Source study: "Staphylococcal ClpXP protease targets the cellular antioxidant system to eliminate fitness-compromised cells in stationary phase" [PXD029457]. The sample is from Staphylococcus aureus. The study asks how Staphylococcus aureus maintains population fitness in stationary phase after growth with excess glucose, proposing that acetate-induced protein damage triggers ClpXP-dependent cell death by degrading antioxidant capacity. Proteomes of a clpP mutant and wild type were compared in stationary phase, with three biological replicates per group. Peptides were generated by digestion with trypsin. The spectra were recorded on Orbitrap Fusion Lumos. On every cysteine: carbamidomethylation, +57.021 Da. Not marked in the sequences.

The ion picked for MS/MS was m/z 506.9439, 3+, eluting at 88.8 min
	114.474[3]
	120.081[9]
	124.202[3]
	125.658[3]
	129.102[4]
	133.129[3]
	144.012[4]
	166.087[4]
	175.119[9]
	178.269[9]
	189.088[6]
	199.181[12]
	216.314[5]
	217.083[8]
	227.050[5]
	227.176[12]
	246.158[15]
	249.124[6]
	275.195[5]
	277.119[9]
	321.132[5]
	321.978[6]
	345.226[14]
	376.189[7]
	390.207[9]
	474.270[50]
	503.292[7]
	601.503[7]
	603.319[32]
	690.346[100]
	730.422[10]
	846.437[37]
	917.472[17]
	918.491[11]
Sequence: ILFEVAGVSEEVAR
Match confidence: high
Chemical formula: C68H111N17O22; Calculated monoisotopic mass: 1517.8090 Da; Error: +0.6 ppm; Intensity explained: 83%; Cleavages seen: 11 of 13; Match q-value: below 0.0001; Protein: Large ribosomal subunit protein uL16 (rplP, Q99S28); Position in protein: 102-115; Protein's organism: Staphylococcus aureus; Observed mass: 1517.810 Da
Peaks accounted for:
  120.081 Imm-F
  175.119 y1
  189.088 SE-CO internal
  199.181 a2
  217.083 SE internal
  227.176 b2
  246.158 y2
  249.124 FE-CO internal
  277.119 FE internal
  345.226 y3
  376.189 FEV internal
  390.207 LFE internal
  474.270 y4
  503.292 b4
  603.319 y5
  690.346 y6
  730.422 b7
  846.437 y8
  917.472 y9